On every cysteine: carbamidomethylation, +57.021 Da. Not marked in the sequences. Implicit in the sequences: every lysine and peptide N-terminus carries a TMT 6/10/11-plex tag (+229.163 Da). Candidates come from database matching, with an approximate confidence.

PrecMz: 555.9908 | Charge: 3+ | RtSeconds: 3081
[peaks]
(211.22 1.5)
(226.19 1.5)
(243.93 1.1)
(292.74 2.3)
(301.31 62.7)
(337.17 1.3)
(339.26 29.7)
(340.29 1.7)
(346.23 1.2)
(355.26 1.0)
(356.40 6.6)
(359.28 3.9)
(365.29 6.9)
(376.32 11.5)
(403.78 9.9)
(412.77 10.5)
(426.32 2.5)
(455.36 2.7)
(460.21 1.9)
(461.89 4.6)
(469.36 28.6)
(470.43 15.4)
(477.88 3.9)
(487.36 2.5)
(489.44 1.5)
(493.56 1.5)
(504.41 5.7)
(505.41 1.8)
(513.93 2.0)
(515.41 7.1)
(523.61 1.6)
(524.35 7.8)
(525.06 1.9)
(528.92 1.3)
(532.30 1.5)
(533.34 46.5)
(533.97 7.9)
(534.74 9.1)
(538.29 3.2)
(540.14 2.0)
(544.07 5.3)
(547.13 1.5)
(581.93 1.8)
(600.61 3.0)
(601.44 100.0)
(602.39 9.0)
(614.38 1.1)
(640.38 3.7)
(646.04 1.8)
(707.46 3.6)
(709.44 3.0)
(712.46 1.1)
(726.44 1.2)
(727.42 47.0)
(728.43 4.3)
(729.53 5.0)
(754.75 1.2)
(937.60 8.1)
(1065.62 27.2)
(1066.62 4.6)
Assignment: EPPSSPLQPQK (very high, 99%)
Mods: only the fixed ones | Bonds covered: 8 of 10 | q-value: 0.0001 | Neutral mass: 1664.951 Da
Fragment ions: 601.44 -> y3, 301.31 -> y3²⁺, 727.42 -> b5, 533.34 -> b8²⁺, 469.36 -> b7²⁺, 1065.62 -> b8, 376.32 -> y1, 412.77 -> b6²⁺, 403.78 -> b6-H2O²⁺, 602.39 -> y3 M+1, 937.60 -> b7, 524.35 -> b8-H2O²⁺, 365.29 -> y4²⁺, 504.41 -> y2, 729.53 -> y4, 1066.62 -> b8 M+1, 728.43 -> b5 M+1, 359.28 -> b1, 640.38 -> b4, 709.44 -> b5-H2O, 487.36 -> y2-NH3, 505.41 -> y2 M+1

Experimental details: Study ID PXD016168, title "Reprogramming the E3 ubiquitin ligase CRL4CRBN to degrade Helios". In terms of species, the sample is from Homo sapiens. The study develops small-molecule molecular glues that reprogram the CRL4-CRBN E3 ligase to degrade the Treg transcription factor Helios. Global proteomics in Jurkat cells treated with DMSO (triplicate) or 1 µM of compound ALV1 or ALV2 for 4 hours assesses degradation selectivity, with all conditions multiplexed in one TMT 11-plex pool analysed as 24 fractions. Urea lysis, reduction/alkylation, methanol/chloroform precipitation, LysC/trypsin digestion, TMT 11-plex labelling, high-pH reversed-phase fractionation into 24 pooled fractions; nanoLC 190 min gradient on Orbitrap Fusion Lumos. Sample details: run type: fraction series; strain: Jurkat; material: cells; health: T-cell acute lymphoblastic leukemia cell line; time: 4 hours; tmt channels: vehicle (DMSO) x3, ALV1 1 µM, ALV2 1 µM; fraction: 8. Digestion enzyme: trypsin. Mass spectrometer Orbitrap Fusion Lumos, fragmentation CID. Fragment tolerance: 0.5 m/z.